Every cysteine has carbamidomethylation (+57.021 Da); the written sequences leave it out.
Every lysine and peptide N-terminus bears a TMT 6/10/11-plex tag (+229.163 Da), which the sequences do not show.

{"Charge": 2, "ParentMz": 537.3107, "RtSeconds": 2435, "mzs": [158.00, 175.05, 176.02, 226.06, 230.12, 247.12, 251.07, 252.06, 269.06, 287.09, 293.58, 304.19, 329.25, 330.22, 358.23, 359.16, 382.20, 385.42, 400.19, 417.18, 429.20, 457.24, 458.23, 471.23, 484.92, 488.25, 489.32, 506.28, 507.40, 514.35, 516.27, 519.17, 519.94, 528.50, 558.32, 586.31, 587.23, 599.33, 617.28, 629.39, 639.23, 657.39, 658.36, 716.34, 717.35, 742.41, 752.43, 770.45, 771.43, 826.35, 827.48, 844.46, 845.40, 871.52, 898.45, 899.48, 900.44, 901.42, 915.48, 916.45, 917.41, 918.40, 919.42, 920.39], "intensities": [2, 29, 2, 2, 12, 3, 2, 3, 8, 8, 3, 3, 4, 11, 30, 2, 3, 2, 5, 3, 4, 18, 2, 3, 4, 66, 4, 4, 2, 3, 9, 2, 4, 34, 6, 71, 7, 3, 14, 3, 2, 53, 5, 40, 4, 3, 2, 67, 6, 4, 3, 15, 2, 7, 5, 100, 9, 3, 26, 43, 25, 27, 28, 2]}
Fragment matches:
899.48	b6
586.31	b3
770.45	b5
488.25	y4
657.39	b4
716.34	y6
528.50	precursor-H2O^2+
358.23	b1
175.05	y1
457.24	b2
617.28	y5
330.22	a1
900.44	b6 isotope
287.09	y2-NH3
871.52	a6
587.23	b3 isotope
558.32	a3
771.43	b5 isotope
400.19	y3-NH3
658.36	b4 isotope
717.35	y6 isotope
489.32	y4 isotope
429.20	a2
742.41	a5
417.18	y3
471.23	y4-NH3
599.33	y5-H2O
304.19	y2
629.39	a4
158.00	y1-NH3
752.43	b5-H2O
458.23	b2 isotope
359.16	b1 isotope
Plausible peptides:
#1 QVEALER [0.99]
PTMs: only the fixed ones
Elemental formula: C43[13C]4H81N12[15N]O15
Precursor mass error: -1.0 ppm
Explained intensity: 71%
From protein: Rootletin (Crocc, Q8CJ40)
Position in protein: 861-867
Order taken from the database: none

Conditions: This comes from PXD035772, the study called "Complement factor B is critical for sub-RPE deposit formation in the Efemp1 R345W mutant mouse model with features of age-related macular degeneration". The sample was sourced from Mus musculus. Whole eyes minus lens; reduction, alkylation, ethanol-chloroform precipitation, trypsin digestion, TMT11 labelling, pooled, high-pH reversed-phase fractionation into 12 fractions, SPS-MS3 on Orbitrap Fusion Lumos. The digestion used trypsin. The instrument in this experiment was Orbitrap Fusion Lumos; ions were fragmented by CID. Fragments were measured at unit resolution, so match them within 0.5 m/z.